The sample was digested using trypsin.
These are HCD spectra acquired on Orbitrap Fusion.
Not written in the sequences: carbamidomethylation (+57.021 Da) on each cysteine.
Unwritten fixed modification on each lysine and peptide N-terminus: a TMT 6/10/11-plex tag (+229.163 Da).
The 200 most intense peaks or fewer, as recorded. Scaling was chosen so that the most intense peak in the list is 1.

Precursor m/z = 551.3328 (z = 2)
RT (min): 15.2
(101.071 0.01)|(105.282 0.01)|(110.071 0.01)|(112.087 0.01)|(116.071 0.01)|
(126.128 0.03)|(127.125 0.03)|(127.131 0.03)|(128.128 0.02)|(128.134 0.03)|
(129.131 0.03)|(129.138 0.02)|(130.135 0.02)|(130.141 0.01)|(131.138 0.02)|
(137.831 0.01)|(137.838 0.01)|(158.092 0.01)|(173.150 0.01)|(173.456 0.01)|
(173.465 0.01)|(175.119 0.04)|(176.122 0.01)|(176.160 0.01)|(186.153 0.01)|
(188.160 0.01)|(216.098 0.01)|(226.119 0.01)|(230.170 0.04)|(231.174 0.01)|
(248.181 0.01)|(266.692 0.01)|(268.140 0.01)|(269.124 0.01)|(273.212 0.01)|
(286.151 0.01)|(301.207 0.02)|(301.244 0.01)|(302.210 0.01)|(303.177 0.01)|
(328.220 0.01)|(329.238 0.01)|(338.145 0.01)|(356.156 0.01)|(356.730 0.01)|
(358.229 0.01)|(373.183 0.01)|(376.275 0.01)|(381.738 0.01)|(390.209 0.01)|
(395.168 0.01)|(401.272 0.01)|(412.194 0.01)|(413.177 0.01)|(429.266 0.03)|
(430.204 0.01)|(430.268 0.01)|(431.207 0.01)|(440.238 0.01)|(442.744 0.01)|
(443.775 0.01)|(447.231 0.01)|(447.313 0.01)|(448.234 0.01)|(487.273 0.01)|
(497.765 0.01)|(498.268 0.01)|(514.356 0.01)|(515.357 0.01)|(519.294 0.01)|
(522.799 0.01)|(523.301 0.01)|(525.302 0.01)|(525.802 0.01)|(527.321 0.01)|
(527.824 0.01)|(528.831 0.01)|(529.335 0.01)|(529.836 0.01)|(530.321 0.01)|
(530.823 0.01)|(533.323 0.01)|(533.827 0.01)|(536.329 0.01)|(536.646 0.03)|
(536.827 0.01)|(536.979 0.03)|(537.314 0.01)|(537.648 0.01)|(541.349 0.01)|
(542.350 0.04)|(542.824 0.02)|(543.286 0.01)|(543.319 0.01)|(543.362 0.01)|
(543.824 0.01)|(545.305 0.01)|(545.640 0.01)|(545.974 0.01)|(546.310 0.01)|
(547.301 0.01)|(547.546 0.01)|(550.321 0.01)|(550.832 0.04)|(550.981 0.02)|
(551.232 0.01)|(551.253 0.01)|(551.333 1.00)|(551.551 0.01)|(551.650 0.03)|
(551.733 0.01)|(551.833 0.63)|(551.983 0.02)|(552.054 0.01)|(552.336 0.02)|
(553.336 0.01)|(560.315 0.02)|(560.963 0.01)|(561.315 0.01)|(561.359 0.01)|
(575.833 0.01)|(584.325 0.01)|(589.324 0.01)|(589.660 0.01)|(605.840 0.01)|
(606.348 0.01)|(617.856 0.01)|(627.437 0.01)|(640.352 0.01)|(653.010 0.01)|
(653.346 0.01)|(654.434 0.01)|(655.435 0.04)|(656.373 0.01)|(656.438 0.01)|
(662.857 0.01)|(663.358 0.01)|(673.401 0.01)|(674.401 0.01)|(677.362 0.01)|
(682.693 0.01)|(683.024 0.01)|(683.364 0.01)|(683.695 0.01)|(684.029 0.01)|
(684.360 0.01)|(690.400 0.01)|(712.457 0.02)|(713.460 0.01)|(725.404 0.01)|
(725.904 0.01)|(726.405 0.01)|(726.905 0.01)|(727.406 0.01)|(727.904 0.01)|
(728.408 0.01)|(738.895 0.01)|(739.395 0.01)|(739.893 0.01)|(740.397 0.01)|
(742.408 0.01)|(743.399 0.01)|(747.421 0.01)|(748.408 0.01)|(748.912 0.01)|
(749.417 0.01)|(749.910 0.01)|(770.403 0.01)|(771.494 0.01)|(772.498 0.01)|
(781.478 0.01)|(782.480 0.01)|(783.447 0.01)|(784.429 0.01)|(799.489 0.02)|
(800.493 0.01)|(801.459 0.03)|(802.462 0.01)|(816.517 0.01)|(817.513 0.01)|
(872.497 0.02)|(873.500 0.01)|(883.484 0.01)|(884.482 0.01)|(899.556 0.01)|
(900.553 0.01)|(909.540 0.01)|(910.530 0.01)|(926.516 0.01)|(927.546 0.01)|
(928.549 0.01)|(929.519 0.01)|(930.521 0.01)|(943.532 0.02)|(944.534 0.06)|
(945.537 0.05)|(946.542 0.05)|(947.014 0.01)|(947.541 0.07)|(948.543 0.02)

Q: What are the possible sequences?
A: {"AQIIGSQR": 0.99}

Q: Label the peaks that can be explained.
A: 101.071: Q immonium; 112.087: R-NH3 immonium; 126.128: tag reporter; 127.125: tag reporter; 127.131: tag reporter; 128.128: tag reporter; 128.134: tag reporter; 129.131: tag reporter; 129.138: tag reporter; 130.135: tag reporter; 130.141: tag reporter; 131.138: tag reporter; 158.092: y1-NH3; 175.119: y1; 176.122: y1 iso1; 230.170: tag ion; 231.174: tag ion iso1; 273.212: a1; 286.151: y2-NH3; 301.207: b1; 302.210: b1 iso1; 303.177: y2; 373.183: y3-NH3; 390.209: y3; 401.272: a2; 429.266: b2; 430.204: y4-NH3; 430.268: b2 iso1; 431.207: y4-NH3 iso1; 447.231: y4; 448.234: y4 iso1; 514.356: a3; 515.357: a3 iso1; 542.350: b3; 542.824: prec-NH3²⁺; 543.286: y5-NH3; 551.333: prec²⁺; 560.315: y5; 561.315: y5 iso1; 627.437: a4; 655.435: b4; 656.373: y6-NH3; 656.438: b4 iso1; 673.401: y6; 674.401: y6 iso1; 712.457: b5; 713.460: b5 iso1; 771.494: a6; 772.498: a6 iso1; 781.478: b6-H2O; 782.480: b6-H2O iso1; 783.447: y7-H2O; 784.429: y7-NH3; 799.489: b6; 800.493: b6 iso1; 801.459: y7; 802.462: y7 iso1; 899.556: a7; 900.553: a7 iso1; 909.540: b7-H2O; 927.546: b7; 928.549: b7 iso1

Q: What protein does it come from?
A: Threonine synthase-like 1 (THNSL1, Q8IYQ7), residues 418 to 425.

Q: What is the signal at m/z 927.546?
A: The peak at m/z 927.546 belongs to b7, i.e. the first 7 residues (AQIIGSQ), charge 1+.